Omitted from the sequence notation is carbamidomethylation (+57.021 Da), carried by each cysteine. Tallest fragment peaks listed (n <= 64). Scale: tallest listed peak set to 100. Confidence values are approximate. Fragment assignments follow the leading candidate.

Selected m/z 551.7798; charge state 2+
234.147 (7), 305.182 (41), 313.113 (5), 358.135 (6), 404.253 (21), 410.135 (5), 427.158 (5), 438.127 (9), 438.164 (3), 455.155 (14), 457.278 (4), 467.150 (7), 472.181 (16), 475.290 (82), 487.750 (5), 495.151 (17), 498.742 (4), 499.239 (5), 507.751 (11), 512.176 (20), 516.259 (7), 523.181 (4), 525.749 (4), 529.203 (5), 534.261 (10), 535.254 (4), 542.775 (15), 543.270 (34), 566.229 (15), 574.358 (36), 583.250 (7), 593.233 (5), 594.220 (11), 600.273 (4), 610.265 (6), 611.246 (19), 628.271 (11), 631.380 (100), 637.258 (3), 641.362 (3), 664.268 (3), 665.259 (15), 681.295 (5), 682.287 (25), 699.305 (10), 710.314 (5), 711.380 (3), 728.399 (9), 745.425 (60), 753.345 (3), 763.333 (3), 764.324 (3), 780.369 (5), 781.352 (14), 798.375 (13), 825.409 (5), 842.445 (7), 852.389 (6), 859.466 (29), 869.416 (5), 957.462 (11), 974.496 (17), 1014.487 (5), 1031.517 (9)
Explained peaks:
* 234.15 = y2
* 305.18 = y3
* 404.25 = y4
* 475.29 = y5
* 574.36 = y6
* 631.38 = y7
* 745.43 = y8
* 859.47 = y9
* 974.50 = y10
* 487.75 = y10++
* 1031.52 = y11
* 516.26 = y11++
* 358.14 = b4
* 472.18 = b5
* 529.20 = b6
* 628.27 = b7
* 699.31 = b8
* 798.38 = b9
* 869.42 = b10
* 457.28 = y5-H2O
* 728.40 = y8-NH3
* 842.45 = y9-NH3
* 957.46 = y10-NH3
* 1014.49 = y11-NH3
* 507.75 = y11-NH3++
* 455.16 = b5-NH3
* 512.18 = b6-NH3
* 610.27 = b7-H2O
* 611.25 = b7-NH3
* 681.30 = b8-H2O
* 682.29 = b8-NH3
* 780.37 = b9-H2O
* 781.35 = b9-NH3
* 852.39 = b10-NH3
* 600.27 = a7
* 542.78 = p-H2O++
* 543.27 = p-NH3++
Matches: {"AGDNNGVAVASK": "99%"}
Elemental formula: C44H75N15O18 | Precursor mass error: +3.3 ppm | Precursor neutral mass: 1101.545 Da | Residues the ladder does not order: S11-K12

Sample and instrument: Species in the dataset: Pichia kudriavzevii and Pichia kluyveri. Sample details: material: cells from culture; treatment: mono-culture. Digestion of the proteins employed trypsin. These spectra were measured on timsTOF Pro.